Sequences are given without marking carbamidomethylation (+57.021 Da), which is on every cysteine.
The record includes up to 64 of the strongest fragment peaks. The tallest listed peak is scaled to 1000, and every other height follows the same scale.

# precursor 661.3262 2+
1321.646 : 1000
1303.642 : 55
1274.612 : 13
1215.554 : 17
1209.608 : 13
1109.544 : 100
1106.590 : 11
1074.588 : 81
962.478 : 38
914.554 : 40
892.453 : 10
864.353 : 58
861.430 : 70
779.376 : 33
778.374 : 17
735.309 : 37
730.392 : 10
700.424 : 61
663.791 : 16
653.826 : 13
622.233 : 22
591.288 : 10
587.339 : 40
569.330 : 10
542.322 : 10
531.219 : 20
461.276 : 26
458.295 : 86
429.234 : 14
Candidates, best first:
1. SCCK[hydroxyisobutyryl]LEPTLK (good, 90%)
Modifications: hydroxyisobutyrylation on K4
Molecular formula: C55H96N14O19S2
Calculated mass: 1320.6418 Da
Cleavages seen: 5 of 9
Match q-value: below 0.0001
Source protein: D-amino-acid oxidase (Dao, P18894)
Order not fixed by the main ion series: S1-C2, P7-K10
Annotated peaks:
1321.646 : 1000 prec
1303.642 : 55 ?
1274.612 : 13 ?
1215.554 : 17 ?
1209.608 : 13 ?
1109.544 : 100 ?
1106.590 : 11 ?
1074.588 : 81 y8
962.478 : 38 ?
914.554 : 40 y7
892.453 : 10 ?
864.353 : 58 b6
861.430 : 70 ?
779.376 : 33 ?
778.374 : 17 ?
735.309 : 37 b5
730.392 : 10 ?
700.424 : 61 y6
663.791 : 16 ?
653.826 : 13 ?
622.233 : 22 b4
591.288 : 10 ?
587.339 : 40 y5
569.330 : 10 y5-H2O
542.322 : 10 ?
531.219 : 20 ?
461.276 : 26 ?
458.295 : 86 y4
429.234 : 14 ?

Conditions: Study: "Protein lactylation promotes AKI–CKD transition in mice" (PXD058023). Sample: Mus musculus. Experimental condition: material: kidney. Digest: trypsin. MS/MS acquired on timsTOF Pro. The software merged each recognised isotope cluster into one peak at charge 1.